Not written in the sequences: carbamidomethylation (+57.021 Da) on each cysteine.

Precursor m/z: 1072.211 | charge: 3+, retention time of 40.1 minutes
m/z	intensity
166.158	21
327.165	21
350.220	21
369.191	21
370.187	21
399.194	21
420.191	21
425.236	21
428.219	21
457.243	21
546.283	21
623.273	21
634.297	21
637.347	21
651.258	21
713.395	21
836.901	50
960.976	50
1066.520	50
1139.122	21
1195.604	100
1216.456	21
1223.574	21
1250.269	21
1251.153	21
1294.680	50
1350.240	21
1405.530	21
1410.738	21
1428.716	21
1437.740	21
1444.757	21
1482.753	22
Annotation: 960.976 = b18++, 1066.520 = precursor-NH3+++, 1195.604 = y11, 1251.153 = y23++, 1294.680 = y12, 1410.738 = b13-NH3, 1428.716 = b27++, 1437.740 = y27++
Sequence: [Gln->pyro-Glu]-QKTDGNSFLINLIDSPGHVDFSSEVTAALR (confidence 0.60)

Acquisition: Sample conditions: organism: Schwanniomyces etchellsii; strain: CECT 11406; material: yeast cells. The peptides come from proteins digested with trypsin. Mass spectrometer used: TripleTOF 6600+.